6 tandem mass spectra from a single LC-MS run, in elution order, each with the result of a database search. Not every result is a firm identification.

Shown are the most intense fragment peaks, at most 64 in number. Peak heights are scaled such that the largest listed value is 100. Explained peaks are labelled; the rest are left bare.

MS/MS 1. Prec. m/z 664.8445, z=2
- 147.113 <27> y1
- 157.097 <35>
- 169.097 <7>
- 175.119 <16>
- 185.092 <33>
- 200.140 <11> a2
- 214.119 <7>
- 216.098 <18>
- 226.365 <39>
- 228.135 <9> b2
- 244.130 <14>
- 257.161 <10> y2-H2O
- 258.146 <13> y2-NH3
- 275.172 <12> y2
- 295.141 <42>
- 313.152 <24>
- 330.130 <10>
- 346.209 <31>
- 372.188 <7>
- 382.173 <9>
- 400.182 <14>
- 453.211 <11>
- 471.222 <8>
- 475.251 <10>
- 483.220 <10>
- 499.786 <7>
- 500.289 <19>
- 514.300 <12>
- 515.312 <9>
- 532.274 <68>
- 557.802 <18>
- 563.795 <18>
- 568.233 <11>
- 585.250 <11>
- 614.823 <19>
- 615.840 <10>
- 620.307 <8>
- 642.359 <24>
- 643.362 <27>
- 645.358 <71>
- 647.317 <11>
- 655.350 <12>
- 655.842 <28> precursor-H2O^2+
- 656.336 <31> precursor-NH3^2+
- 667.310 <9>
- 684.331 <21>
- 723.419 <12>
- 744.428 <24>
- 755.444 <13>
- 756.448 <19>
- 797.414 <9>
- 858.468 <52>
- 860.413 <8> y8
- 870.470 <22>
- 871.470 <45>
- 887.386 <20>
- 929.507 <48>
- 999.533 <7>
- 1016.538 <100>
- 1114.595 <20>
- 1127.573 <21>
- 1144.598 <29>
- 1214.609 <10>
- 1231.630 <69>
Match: NLLQSQGSPEQK
P(correct): 0.40
Runners-up: nothing close

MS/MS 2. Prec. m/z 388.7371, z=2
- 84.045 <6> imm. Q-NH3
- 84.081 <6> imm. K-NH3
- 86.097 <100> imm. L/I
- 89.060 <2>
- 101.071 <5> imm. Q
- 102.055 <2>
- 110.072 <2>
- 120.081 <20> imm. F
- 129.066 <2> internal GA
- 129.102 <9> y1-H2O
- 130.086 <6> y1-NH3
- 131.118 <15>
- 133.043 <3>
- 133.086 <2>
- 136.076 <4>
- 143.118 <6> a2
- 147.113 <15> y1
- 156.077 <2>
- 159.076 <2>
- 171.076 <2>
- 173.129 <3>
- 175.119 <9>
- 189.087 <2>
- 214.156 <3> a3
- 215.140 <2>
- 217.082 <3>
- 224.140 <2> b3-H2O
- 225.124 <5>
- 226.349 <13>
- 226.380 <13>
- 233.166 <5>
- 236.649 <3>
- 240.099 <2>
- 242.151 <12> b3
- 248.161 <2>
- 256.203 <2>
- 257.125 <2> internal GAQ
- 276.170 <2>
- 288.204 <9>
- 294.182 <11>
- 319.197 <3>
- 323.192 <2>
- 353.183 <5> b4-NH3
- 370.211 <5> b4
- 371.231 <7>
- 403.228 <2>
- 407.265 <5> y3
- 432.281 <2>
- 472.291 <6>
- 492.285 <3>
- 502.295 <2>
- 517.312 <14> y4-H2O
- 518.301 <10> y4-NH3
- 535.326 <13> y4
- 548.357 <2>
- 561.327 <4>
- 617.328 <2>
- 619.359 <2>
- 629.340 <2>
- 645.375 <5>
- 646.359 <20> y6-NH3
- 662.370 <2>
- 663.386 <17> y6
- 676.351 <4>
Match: LGAQFLK
P(correct): 0.30
Runners-up: nothing close

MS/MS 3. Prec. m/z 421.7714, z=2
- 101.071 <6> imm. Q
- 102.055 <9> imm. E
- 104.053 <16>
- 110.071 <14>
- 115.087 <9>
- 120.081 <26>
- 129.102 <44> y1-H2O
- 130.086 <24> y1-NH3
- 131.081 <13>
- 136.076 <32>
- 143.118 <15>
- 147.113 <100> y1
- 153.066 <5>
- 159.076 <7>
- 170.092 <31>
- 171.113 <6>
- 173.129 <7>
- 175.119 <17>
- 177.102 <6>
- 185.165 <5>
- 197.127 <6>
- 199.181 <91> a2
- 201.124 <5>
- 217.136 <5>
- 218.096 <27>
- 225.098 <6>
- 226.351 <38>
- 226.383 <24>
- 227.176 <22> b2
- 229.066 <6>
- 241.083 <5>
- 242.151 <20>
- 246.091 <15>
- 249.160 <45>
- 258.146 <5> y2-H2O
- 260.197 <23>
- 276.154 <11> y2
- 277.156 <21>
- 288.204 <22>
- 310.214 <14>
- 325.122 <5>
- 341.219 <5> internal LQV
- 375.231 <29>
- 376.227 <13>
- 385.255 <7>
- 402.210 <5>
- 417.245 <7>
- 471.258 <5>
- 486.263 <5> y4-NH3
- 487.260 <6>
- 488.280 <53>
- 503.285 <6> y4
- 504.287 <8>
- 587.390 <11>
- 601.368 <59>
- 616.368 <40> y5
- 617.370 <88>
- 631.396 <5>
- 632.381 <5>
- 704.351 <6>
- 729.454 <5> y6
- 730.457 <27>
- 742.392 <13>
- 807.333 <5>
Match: LILQVEK
P(correct): 0.90
Runners-up: nothing close

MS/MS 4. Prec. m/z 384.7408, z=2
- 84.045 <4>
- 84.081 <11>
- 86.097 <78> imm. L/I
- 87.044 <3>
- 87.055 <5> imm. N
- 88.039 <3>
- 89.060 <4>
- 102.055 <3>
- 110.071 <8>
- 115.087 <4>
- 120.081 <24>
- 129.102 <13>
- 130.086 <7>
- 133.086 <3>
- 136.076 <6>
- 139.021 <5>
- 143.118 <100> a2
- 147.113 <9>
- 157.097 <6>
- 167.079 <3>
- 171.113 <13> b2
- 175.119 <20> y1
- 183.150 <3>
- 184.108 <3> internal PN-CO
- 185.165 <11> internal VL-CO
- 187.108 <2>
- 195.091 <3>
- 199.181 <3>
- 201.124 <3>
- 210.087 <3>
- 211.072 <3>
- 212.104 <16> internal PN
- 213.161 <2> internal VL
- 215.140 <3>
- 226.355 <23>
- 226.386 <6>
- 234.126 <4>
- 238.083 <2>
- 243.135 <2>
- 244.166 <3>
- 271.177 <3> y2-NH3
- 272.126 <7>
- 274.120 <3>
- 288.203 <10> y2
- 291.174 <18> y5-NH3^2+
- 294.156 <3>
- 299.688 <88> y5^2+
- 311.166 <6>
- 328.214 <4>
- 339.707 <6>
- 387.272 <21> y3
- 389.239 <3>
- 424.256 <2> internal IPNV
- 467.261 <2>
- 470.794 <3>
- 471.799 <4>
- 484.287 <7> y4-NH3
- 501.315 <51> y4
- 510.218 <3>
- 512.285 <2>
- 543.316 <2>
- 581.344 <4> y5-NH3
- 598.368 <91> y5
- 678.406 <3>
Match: GIPNVLR
P(correct): 0.85
Runners-up: nothing close

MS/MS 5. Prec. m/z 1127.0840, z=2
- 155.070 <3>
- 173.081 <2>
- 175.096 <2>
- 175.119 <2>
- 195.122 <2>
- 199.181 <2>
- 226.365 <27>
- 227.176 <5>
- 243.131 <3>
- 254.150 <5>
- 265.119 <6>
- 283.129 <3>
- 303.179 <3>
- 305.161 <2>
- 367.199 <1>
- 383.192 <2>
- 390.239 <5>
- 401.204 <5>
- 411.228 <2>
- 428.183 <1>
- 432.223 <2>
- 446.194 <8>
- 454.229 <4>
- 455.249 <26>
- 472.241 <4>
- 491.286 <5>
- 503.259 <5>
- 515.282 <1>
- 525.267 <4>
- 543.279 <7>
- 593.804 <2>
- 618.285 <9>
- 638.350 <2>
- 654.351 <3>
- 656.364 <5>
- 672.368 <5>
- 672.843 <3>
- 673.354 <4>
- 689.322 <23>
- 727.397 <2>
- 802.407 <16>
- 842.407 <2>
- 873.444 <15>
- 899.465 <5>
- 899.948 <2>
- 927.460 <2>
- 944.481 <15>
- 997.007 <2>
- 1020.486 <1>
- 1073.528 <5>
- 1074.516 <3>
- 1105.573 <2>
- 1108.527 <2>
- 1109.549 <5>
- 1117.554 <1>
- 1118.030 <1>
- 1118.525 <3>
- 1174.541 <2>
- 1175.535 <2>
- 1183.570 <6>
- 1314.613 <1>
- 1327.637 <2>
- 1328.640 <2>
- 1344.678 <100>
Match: unassigned

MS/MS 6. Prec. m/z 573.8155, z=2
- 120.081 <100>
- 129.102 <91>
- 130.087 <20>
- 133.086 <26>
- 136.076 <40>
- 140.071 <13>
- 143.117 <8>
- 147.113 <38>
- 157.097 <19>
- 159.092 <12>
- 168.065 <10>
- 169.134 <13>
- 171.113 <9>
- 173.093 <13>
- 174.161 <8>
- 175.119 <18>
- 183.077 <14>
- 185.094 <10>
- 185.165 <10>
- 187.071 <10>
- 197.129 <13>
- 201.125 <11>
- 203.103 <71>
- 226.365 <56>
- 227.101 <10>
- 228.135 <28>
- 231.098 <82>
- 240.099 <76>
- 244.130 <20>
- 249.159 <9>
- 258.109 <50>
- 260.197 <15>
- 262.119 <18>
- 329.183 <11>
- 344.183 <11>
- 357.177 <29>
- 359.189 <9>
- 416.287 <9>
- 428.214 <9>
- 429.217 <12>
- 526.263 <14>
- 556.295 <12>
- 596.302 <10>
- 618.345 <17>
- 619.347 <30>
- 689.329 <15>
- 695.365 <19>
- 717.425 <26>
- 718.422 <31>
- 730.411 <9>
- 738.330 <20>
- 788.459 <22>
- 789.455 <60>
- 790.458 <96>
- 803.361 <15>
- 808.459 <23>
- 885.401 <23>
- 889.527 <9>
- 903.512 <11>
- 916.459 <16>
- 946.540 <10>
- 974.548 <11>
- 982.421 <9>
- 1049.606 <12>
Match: no confident match

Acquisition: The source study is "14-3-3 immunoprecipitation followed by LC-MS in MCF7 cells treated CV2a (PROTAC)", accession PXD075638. The sample comes from Homo sapiens. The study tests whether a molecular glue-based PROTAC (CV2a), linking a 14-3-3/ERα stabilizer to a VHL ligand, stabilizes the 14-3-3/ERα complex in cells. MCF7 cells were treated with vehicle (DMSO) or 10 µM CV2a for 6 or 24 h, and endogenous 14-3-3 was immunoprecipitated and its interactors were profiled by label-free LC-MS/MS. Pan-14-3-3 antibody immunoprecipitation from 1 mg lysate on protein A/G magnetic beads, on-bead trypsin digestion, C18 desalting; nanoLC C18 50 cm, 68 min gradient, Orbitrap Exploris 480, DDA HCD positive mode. Experimental condition: strain: MCF7; material: cells; extract: pan-14-3-3 immunoprecipitation. Proteins were digested with trypsin. The measurements used Orbitrap Exploris 480 as the mass spectrometer and HCD for fragmentation.